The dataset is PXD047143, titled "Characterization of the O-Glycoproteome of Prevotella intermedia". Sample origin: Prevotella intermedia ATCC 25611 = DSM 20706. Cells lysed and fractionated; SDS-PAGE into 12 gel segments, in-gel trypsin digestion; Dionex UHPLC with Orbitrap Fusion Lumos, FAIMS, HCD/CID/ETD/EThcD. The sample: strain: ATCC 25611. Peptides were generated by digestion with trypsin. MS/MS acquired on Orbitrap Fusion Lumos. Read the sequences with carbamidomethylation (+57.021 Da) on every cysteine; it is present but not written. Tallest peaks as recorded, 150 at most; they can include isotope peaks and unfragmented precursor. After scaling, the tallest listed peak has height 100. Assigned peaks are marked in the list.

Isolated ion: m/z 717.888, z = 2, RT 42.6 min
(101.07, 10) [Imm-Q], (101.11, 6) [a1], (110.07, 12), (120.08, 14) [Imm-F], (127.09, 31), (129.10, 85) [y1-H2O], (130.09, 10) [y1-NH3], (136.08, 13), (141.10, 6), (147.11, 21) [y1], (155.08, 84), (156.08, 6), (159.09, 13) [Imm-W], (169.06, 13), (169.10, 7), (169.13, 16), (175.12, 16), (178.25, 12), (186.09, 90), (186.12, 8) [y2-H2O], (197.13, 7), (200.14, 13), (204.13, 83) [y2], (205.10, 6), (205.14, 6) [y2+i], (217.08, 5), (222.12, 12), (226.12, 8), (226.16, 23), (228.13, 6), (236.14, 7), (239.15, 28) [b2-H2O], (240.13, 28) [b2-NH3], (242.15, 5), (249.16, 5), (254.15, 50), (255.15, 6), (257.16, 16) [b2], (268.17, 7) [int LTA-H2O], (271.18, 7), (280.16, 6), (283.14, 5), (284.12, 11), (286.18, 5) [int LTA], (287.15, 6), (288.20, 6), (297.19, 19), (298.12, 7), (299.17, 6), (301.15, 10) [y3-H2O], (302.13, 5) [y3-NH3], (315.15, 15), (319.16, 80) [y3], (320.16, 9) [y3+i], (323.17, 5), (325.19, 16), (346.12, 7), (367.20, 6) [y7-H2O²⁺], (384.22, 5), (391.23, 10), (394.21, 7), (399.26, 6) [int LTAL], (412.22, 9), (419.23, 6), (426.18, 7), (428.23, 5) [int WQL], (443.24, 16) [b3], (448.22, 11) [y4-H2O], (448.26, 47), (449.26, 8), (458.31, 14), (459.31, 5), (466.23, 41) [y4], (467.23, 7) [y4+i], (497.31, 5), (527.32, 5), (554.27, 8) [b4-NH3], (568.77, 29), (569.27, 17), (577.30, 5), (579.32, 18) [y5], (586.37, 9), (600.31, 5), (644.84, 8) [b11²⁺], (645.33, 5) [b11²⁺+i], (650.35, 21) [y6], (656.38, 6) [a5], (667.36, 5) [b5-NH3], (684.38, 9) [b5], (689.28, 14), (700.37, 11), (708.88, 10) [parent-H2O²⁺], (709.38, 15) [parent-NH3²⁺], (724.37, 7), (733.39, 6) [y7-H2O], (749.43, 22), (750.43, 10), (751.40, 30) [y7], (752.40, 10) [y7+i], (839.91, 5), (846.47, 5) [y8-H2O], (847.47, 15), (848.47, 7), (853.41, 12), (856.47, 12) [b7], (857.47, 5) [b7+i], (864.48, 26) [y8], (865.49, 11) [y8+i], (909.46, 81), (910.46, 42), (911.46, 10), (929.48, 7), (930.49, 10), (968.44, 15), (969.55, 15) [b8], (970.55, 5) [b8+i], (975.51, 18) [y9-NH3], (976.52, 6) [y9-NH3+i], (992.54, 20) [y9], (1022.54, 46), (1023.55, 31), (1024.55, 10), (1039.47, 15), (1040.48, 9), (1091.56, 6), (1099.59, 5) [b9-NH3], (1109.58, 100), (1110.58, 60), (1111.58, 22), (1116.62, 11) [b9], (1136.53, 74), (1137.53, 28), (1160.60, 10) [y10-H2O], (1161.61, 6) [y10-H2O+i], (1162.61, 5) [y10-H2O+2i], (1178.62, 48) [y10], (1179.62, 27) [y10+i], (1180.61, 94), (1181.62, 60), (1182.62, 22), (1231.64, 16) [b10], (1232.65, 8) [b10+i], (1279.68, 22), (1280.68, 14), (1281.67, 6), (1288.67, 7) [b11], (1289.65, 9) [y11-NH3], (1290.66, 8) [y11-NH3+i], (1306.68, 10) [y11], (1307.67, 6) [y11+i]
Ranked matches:
1. KQWQLTALFN[Deamidated]GK, probability 0.60
2. KQWQITALFN[Deamidated]GK, probability 0.35
Mass alone cannot separate the I and L versions.